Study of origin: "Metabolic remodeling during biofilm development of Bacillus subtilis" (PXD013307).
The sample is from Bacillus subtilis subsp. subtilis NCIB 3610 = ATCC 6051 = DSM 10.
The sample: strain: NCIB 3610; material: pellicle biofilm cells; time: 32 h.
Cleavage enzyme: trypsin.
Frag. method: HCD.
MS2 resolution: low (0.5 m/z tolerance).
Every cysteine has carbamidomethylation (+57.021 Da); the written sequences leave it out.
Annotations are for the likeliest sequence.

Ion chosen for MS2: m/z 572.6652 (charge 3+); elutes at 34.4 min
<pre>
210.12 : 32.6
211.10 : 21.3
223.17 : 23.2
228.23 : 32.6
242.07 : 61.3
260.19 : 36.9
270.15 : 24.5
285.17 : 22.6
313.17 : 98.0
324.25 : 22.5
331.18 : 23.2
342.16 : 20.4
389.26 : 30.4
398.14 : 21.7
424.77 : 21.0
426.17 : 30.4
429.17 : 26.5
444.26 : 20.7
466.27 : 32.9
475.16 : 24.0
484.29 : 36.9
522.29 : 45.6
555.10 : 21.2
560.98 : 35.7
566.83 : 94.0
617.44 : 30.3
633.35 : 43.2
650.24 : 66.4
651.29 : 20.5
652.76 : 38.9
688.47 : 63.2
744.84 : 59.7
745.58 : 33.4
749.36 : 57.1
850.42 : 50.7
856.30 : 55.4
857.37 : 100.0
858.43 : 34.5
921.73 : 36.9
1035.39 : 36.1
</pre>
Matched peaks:
522.29: y4
650.24: y5
749.36: y6
850.42: y7
426.17: y7++
1035.39: y9
617.44: y10++
652.76: y11++
688.47: y12++
744.84: y13++
228.23: b2
398.14: b7++
484.29: b9++
210.12: b2-H2O
324.25: b3-NH3
424.77: b8-H2O++
475.16: b9-H2O++
313.17: a3
566.83: precursor-H2O+++
651.29: y5 isotope
Candidate: QVIAAK[Butyryl]NATVQTFVR
How sure: moderate, 80%
Alternatives: none close